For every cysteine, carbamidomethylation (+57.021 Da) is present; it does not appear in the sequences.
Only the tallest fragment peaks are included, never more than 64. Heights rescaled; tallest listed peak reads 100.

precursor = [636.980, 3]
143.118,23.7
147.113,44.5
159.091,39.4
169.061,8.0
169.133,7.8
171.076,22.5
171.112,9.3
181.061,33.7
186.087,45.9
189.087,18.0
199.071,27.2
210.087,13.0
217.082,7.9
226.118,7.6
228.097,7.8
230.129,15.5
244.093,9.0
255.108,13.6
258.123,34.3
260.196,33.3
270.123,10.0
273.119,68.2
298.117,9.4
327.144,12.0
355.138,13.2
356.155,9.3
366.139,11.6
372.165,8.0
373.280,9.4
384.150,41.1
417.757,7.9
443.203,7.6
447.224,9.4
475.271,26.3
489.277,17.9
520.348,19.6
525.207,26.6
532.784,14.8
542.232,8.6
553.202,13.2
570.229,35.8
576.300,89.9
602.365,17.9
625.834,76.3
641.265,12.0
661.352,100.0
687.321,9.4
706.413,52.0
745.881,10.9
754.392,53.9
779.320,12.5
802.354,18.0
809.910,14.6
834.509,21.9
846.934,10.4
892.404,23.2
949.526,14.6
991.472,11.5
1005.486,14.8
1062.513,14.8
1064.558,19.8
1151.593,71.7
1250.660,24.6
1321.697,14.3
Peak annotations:
147.113,y1
260.196,y2
373.280,y3
520.348,y4
706.413,y6
834.509,y7
417.757,y7²⁺
949.526,y8
475.271,y8²⁺
1064.558,y9
532.784,y9²⁺
1151.593,y10
576.300,y10²⁺
1250.660,y11
625.834,y11²⁺
1321.697,y12
661.352,y12²⁺
754.392,y13²⁺
846.934,y15²⁺
217.082,b2
745.881,y13-NH3²⁺
809.910,y14-NH3²⁺
199.071,b2-H2O
384.150,b4-H2O
570.229,b5-H2O
641.265,b6-H2O
189.087,a2
143.118,internal AV-CO
171.112,internal AV
186.087,internal GQ
230.129,internal WA-CO
255.108,internal SGQ-H2O
258.123,internal WA
273.119,internal SGQ
372.165,internal GQW
443.203,internal GQWA
447.224,internal GEFL
159.091,immonium W
Peptide: ESGQWAVSDDKGEFLIK, almost certain, 99%
Share of listed intensity explained: 76%
From protein: Putative membrane protein (PBR_0437, D8DUF7)
Protein's organism: Segatella baroniae
Observed mass: 1907.918 Da
Order not fixed by the main ion series: E1-S2, G3-Q4, G12-E13

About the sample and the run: Organism: Segatella baroniae B14. Recorded for this sample: strain: B14; material: cells; medium: M2-B. Proteins were digested with trypsin. The instrument was Q Exactive HF, and the fragmentation method was HCD.